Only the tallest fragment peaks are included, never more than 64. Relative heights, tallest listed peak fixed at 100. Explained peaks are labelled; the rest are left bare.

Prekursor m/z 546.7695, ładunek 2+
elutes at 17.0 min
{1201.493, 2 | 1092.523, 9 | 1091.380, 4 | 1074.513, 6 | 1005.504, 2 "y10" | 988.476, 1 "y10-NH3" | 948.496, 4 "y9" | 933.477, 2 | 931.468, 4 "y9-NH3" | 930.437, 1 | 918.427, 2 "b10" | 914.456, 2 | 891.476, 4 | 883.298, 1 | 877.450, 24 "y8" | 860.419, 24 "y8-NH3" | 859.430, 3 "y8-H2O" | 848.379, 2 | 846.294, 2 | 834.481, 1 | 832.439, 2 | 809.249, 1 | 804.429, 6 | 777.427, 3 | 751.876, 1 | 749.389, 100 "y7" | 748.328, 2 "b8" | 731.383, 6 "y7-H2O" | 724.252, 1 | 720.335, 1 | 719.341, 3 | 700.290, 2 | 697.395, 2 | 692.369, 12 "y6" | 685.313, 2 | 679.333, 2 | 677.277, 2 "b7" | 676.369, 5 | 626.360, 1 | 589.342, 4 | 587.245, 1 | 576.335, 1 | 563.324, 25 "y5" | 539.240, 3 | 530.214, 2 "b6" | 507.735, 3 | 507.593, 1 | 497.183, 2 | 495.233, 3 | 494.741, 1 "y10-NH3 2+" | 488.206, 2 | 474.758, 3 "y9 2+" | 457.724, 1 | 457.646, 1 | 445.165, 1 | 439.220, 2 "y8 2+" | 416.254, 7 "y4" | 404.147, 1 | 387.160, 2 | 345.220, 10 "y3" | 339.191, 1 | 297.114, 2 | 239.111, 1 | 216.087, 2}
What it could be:
- SGAQGEFAGLR, probability 0.99
PTMs: none | Molecular formula: C46H73N15O16 | Source protein: Glycine cleavage system P protein (PDIGIT_LOCUS13125, A0A9W4UR72) | Residues: 674-684 | Cleavage: one end was not made by the enzyme

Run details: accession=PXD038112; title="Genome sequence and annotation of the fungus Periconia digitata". organism=Periconia digitata. Protein cleavage by trypsin. Run on timsTOF Pro.